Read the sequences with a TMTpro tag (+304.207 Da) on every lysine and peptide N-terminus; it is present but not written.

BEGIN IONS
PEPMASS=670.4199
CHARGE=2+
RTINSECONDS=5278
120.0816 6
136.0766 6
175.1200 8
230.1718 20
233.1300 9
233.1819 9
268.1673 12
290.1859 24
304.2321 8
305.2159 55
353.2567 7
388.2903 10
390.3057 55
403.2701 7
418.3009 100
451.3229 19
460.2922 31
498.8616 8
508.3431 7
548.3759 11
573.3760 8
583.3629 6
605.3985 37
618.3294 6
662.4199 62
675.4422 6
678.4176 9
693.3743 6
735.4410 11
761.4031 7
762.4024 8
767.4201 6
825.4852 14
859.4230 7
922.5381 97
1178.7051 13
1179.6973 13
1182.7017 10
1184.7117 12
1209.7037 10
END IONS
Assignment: LPYGPGK [almost certain, 99%]
Mods: only the fixed ones | Precursor mass error: +7.1 ppm | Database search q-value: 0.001
Marked peaks: 418.3009: b1+ | 922.5381: y6+ | 662.4199: y4+ | 390.3057: a1+ | 305.2159: whole tag | 605.3985: y3+ | 451.3229: y1+ | 825.4852: y5+ | 735.4410: b4+ | 678.4176: b3+ | 508.3431: y2+ | 136.0766: Imm-Y

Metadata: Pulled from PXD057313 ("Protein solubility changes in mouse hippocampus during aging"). Sample origin: Mus musculus. Sample conditions: run type: fraction series; material: hippocampus; fraction: 14. The digestion used trypsin. The spectra come from Orbitrap Exploris 480, and fragmentation was by HCD.